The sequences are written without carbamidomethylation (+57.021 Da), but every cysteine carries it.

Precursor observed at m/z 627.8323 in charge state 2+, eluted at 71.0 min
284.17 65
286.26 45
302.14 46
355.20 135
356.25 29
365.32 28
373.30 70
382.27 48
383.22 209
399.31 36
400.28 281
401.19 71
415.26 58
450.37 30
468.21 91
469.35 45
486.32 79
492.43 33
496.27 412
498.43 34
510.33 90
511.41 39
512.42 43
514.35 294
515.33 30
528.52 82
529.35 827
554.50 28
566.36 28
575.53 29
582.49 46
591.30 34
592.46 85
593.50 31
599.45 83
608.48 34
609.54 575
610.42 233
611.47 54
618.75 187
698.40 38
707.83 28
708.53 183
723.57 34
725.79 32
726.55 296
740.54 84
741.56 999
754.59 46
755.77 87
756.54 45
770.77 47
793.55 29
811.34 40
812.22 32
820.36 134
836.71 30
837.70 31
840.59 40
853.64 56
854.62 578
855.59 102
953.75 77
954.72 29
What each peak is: b3-H2O at 284.17 | y2 at 286.26 | b3 at 302.14 | a4 at 373.30 | b4-H2O or y3-NH3 at 383.22 | y3 at 400.28 | b5-H2O at 496.27 | y4-NH3 at 512.42 | b5 at 514.35 | b5 isotope at 515.33 | y4 at 529.35 | a6 at 599.45 | b6-H2O at 609.54 | precursor-H2O++ at 618.75 | b7-H2O at 708.53 | y6-H2O at 723.57 | b7 at 726.55 | y6 at 741.56 | y7 at 854.62 | b8 at 855.59 | y8 at 953.75 | y8 isotope at 954.72
Sequences that fit:
- EGDVLLVENTR[+10.0083]: very high, 99%
Modifications: a heavy SILAC label on R11 | Calculated monoisotopic mass: 1253.6491 Da | Precursor error: +0.8 ppm | Bond coverage: 6 of 10 | Protein: Phosphoglycerate kinase (pgk, A6QF82) | Taxon: Staphylococcus aureus | Precursor neutral mass: 1253.650 Da

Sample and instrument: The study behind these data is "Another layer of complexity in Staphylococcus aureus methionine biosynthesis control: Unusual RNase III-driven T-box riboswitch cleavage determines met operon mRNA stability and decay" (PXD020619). The sample under study is from Staphylococcus aureus subsp. aureus str. Newman. Protein digestion was performed with trypsin. Frag. method: CID. Fragments were measured at unit resolution, so match them within 0.5 m/z.